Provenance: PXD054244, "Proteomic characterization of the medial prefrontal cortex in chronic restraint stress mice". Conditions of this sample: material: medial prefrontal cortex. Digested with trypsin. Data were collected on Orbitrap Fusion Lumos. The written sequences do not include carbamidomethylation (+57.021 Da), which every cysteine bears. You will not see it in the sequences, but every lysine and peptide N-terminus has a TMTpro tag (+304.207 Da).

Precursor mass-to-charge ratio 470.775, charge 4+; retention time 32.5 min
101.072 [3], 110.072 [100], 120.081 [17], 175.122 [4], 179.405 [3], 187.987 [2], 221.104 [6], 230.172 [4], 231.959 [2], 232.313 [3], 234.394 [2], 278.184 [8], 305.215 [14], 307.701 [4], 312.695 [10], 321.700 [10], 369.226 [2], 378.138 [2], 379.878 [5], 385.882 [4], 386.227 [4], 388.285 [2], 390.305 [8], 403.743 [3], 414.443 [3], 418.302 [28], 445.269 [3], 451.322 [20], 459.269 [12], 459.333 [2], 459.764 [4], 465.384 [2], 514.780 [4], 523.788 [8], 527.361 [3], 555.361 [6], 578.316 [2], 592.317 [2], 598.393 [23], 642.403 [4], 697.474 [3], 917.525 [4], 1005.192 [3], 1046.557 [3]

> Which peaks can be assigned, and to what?
Imm-Q = 101.072, Imm-H = 110.072, Imm-F = 120.081, b2++ = 278.184, whole tag = 305.215, b3-H2O++ = 312.695, b3++ = 321.700, b4-H2O++ = 386.227, a1 = 390.305, b1 = 418.302, y1 = 451.322, b5++ = 459.269, b6-H2O++ = 514.780, b6++ = 523.788, a2 = 527.361, b2 = 555.361, b7++ = 592.317, y2 = 598.393, b5 = 917.525

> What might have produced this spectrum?
LHSFQEHVFK - near certain

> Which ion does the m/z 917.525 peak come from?
Peak m/z 917.525 -> b5: the first 5 residues (LHSFQ), charge 1+.

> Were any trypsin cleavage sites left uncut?
It has none.